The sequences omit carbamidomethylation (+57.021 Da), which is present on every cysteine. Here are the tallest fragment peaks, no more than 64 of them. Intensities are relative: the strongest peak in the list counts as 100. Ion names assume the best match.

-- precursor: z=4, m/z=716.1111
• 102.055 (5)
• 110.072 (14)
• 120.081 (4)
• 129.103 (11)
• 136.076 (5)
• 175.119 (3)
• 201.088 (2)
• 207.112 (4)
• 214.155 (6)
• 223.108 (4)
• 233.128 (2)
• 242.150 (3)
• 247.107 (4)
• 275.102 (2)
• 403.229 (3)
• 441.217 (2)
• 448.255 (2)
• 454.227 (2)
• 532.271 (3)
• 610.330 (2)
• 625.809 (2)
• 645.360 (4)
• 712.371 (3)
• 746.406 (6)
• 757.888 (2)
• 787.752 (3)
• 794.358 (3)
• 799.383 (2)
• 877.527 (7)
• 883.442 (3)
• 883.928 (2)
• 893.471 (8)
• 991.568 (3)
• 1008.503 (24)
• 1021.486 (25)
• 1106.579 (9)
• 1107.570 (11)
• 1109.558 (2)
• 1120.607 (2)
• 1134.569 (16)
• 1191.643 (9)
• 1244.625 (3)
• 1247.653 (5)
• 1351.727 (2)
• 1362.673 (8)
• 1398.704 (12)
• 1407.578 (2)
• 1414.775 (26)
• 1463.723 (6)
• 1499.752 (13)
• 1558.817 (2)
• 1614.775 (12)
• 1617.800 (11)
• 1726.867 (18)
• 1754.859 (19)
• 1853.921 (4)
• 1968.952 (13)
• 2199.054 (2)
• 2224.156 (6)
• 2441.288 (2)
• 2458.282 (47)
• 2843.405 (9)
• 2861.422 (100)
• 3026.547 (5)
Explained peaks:
mz,ion
175.119,y1 +R
403.229,y3 +VE
532.271,y4 +E
645.360,y5 +I
746.406,y6 +T
893.471,y7 +F
1008.503,y8 +D
1107.570,y9 +V
1244.625,y10 +H
1398.704,y12 +PG
1499.752,y13 +T
1614.775,y14 +D
2224.156,y19
787.752,y20+++ +H
2458.282,y21 +P
275.102,b2 +[Gln->pyro-Glu]-QY
794.358,b6
454.227,b7++ +I
1021.486,b8 +N
1134.569,b9 +I
1247.653,b10 +I
1362.673,b11 +D
1463.723,b12 +T
1617.800,b14 +PG
1754.859,b15 +H
1853.921,b16 +V
1968.952,b17 +D
799.383,y14-NH3++
2199.054,b19-H2O
247.107,a2
1106.579,a9
1726.867,a15
2861.422,precursor
102.055,imm E
110.072,imm H
120.081,imm F
136.076,imm Y
Hits: {"[Gln->pyro-Glu]-QYEPHRINIIDTPGHVDFTIEVER": "high, 99%"}
Mods: cyclisation to pyroglutamate on the N-terminus | Molecular formula: C128H193N35O40 | Error: +0.3 ppm | Cleavages seen: 20 of 23 | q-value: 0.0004 | Protein match: Elongation factor G (fusA, P0A6N0) | Neutral mass: 2860.415 Da | Stretches of unproven order: Q1-Y2, P13-G14, V22-E23

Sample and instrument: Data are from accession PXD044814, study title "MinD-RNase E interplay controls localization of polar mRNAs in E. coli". In terms of species, the sample is from Escherichia coli. The study asks which proteins localize E. coli mRNAs to the cell poles. Polar transcripts tagged with MS2 binding sites, or an untagged binding-site control, were expressed in a minicell-producing strain. Proteins bound to MS2-GFP were pulled down from purified minicells with anti-GFP and identified by LC-MS/MS. Recorded for this sample: strain: chi1488 (minicell-producing); material: minicells (cell poles); extract: anti-GFP pull-down of MS2-GFP-bound RNA, on-bead tryptic digest. The enzyme used for digestion was trypsin. Acquisition instrument: Q Exactive Plus. Processing: isotope clusters collapsed and converted to charge 1; other peaks left as measured.